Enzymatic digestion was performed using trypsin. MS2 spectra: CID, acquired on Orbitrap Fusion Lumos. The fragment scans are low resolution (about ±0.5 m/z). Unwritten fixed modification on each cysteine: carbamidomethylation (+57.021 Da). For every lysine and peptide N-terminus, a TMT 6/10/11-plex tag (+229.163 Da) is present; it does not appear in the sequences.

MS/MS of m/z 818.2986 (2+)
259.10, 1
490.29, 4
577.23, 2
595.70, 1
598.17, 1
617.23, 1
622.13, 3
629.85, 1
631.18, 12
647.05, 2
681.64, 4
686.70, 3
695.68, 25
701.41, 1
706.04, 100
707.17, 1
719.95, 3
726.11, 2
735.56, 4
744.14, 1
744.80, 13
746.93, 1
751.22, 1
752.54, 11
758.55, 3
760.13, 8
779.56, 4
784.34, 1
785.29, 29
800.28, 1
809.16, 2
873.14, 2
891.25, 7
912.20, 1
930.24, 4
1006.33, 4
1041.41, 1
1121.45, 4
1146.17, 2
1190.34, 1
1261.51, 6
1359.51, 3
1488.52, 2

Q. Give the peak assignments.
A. 930.24 -> y9 | 490.29 -> b2 +ME | 706.04 -> b4 +SE | 891.25 -> b7 +GGA | 1006.33 -> b8 +D | 1121.45 -> b9 +D | 1359.51 -> b11 +S[Phospho]A | 1488.52 -> b12 +E | 647.05 -> y6-H3PO4 | 1190.34 -> b10-H3PO4 | 1261.51 -> b11-H3PO4 | 744.80 -> y6 or b12 2+ | 809.16 -> precursor-H2O 2+ | 707.17 -> b4 13C

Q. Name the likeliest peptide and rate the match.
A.
* MESEGGADDS[Phospho]AEE - almost certain, 99%

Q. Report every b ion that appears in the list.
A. b2, b4, b7, b8, b9, b11 and b12.